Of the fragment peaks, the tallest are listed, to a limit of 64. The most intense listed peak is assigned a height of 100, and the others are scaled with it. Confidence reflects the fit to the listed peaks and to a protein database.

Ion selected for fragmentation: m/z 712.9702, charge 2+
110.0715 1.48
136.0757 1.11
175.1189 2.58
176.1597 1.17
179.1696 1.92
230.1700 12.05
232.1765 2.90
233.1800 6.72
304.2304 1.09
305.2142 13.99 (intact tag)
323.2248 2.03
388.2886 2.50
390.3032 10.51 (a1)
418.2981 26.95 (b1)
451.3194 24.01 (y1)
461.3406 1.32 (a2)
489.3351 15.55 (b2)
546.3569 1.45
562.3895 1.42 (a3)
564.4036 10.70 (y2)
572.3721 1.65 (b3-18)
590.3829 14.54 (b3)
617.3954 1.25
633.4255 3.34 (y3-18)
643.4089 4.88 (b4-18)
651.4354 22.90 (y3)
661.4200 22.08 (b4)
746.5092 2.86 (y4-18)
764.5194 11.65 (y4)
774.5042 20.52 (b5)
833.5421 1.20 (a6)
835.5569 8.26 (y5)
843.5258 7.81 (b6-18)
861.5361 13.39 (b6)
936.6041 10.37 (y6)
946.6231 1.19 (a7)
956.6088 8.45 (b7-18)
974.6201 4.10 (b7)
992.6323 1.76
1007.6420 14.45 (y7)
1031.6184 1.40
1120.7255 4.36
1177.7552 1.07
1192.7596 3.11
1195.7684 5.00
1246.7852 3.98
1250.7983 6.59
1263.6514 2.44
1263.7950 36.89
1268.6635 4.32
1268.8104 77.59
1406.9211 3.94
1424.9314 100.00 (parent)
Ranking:
#1 (tmtpro)-LATALSLK(tmtpro) (confidence 99%)
Mods: a TMTpro tag on the N-terminus and a TMTpro tag on K8; Molecular formula: C53[13C]14H119N11[15N]4O17; Calculated mass: 1423.9259 Da; Error: -0.1 ppm; Intensity explained: 66%; Bonds covered: 7 of 7; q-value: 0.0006; Protein match: Apolipoprotein B-100 (APOB, A0A9F3QUS3); Position in protein: 3371-3378; Order not shown by the fragments: none

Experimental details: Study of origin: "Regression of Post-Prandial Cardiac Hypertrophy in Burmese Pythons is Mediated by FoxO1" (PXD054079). Organism: Python bivittatus. Proteins were cut into peptides with trypsin. Measurements were performed with Q Exactive HF-X as the instrument. Peaks come from MaxQuant's processed lists, in which most multiply charged fragments are given as 1+.